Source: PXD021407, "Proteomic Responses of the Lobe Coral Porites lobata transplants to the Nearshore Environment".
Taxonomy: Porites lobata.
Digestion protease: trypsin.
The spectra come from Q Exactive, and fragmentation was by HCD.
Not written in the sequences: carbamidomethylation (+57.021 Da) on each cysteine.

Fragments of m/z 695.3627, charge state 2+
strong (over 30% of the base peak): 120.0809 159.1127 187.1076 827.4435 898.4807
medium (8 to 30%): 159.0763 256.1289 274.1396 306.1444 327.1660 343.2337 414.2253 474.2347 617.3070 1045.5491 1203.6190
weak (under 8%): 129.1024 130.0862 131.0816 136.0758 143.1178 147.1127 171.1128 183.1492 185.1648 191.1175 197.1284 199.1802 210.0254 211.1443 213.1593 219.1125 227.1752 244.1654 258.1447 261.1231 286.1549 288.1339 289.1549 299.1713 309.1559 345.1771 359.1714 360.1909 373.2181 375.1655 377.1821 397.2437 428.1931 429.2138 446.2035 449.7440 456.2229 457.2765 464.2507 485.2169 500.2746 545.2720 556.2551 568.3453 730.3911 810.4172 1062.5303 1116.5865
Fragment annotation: 147.1127 -> y1 +K, 343.2337 -> y3 +PV, 457.2765 -> y4 +N, 617.3070 -> y5 +C, 730.3911 -> y6 +I, 827.4435 -> y7 +P, 414.2253 -> y7++, 898.4807 -> y8 +A, 449.7440 -> y8++, 1045.5491 -> y9 +F, 1116.5865 -> y10 +A, 1203.6190 -> y11 +S, 187.1076 -> b2 +SV, 274.1396 -> b3 +S, 345.1771 -> b4 +A, 129.1024 -> y1-H2O, 130.0862 -> y1-NH3, 810.4172 -> y7-NH3, 256.1289 -> b3-H2O, 327.1660 -> b4-H2O, 474.2347 -> b5-H2O, 545.2720 -> b6-H2O, 159.1127 -> a2, 131.0816 -> int SA-CO, 159.0763 -> int SA, 183.1492 -> int PI-CO, 191.1175 -> int AF-CO, 197.1284 -> int PV, 211.1443 -> int PI, 219.1125 -> int AF, 258.1447 -> int VSA, 288.1339 -> int SAF-H2O, 306.1444 -> int SAF, 377.1821 -> int SAFA, 485.2169 -> int PICN, 120.0809 -> imm. F
ID: SVSAFAPICNPVK - confident
Modified residues: only the fixed ones
Mass error: -1.0 ppm
Intensity explained: 82%
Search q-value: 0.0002
From protein: S-formylglutathione hydrolase (PLOB_00013607, A0ABN8NE96)
Protein's organism: Porites lobata